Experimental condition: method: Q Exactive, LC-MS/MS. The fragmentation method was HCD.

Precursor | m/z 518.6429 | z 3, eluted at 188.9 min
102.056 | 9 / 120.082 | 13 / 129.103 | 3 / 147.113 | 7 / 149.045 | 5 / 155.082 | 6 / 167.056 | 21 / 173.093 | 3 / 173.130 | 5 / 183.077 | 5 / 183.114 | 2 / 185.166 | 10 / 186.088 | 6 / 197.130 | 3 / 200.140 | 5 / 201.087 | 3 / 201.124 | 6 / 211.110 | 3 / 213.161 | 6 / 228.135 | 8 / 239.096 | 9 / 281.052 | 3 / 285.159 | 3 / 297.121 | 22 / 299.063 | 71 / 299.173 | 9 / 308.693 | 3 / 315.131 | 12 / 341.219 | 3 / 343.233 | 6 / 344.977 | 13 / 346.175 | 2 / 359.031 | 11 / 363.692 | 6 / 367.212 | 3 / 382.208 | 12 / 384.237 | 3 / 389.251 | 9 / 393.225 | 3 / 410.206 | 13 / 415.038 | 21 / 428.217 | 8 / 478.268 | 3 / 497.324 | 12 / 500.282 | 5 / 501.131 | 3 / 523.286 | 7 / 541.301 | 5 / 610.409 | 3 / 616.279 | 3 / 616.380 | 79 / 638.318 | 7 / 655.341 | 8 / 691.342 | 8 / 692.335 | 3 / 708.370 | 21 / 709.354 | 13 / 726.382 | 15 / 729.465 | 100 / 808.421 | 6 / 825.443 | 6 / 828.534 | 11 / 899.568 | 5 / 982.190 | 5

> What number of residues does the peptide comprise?
14 residues.

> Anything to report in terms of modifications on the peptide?
None.

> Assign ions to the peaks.
102.056: a1, 173.093: a2, 183.077: b2-18, 185.166: internal VI-28, 186.088: internal AN, 200.140: internal NL-28, 201.087: b2, 213.161: internal VI, 228.135: internal NL, 285.159: internal NAV, 297.121: b3-18, 299.173: internal ANL, 308.693: y5(2+), 315.131: b3, 341.219: internal NLL, 384.237: internal VQR, 389.251: y3, 410.206: b4-18, 428.217: b4, 497.324: internal IVQR, 500.282: y4-17, 523.286: b5-18, 541.301: b5, 616.380: y5, 638.318: b6-17, 655.341: b6, 708.370: b7-18, 709.354: b7-17, 726.382: b7, 729.465: y6, 808.421: b8-17, 825.443: b8, 828.534: y7, 899.568: y8

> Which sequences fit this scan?
EANLLNAVIVQRLT
Certainty: 99%
Other contenders: nothing close

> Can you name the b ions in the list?
b2, b3, b4, b5, b6, b7 and b8.

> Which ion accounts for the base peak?
Identity of m/z 729.465: y6 - the last 6 residues (IVQRLT), charge 1+.